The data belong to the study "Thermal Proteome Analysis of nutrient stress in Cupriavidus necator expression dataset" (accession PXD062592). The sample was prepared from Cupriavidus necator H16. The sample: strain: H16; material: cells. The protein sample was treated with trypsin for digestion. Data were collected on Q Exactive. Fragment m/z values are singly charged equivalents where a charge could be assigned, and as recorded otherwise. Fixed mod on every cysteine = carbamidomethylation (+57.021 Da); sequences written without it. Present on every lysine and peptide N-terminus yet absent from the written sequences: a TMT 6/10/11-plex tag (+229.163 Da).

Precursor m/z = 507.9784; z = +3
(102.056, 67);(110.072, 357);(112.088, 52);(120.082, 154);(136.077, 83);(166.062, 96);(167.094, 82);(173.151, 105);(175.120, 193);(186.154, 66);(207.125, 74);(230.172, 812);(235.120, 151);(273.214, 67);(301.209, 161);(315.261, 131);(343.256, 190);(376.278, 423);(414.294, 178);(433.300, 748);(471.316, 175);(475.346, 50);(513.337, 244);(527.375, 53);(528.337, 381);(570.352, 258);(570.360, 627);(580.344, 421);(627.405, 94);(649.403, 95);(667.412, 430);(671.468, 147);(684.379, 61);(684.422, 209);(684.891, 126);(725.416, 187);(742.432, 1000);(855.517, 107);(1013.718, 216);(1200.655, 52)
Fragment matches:
376.278 → y_1
433.300 → y_2
570.360 → y_3
667.412 → y_4
301.209 → b_1
414.294 → b_2
528.337 → b_3
627.405 → b_4
742.432 → b_5
855.517 → b_6
649.403 → y_4-H2O
273.214 → a_1
207.125 → int(PH-CO)
235.120 → int(PH)
110.072 → Imm-H
230.172 → cleaved tag
Putative IDs:
#1 ALNVDIPHGK (very strong)
Modified residues: only the fixed ones
Elemental formula: C63[13C]8H118N16[15N]2O18
Theoretical neutral mass: 1520.9081 Da
Precursor mass error: +3.5 ppm
Share of listed intensity explained: 63%
Protein: UvrABC system protein A (uvrA2, Q0K0W6)